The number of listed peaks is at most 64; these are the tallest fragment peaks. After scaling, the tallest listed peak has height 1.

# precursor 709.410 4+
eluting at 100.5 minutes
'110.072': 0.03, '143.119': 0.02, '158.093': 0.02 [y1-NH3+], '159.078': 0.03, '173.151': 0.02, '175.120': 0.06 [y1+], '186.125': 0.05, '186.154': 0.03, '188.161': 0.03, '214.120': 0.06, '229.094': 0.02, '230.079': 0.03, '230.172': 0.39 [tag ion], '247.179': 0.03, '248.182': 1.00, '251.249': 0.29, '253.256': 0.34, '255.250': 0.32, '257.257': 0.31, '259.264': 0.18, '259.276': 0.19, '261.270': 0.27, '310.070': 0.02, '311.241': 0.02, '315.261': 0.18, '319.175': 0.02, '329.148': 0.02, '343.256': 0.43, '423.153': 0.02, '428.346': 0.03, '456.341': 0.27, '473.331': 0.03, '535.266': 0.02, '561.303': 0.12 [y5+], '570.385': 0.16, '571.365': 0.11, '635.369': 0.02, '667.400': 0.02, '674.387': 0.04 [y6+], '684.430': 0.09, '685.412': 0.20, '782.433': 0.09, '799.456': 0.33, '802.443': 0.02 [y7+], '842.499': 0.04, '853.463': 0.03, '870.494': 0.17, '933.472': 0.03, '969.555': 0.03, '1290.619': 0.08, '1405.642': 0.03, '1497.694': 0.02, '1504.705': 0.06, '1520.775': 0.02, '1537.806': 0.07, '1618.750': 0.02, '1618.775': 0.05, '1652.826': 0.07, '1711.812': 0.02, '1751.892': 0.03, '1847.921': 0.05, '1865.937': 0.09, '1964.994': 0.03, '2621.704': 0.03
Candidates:
* (+229.16)-K(+229.16)NPGDK(+229.16)ATMSTTLQLPTTSR: low, 60%

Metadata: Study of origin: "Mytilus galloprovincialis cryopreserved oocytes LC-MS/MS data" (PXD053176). The sample is from Mytilus galloprovincialis. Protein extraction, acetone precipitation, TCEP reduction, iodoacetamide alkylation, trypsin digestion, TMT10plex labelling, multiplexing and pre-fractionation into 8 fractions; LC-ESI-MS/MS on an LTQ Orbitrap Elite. Sample conditions: material: oocytes; multiplexed conditions: seawater control, DMSO 1.5 M, ethylene glycol 1.5 M, each cryoprotectant with flash freezing or monitored slow freezing; fraction: 8. The digestion used trypsin. Instrument: LTQ Orbitrap Elite.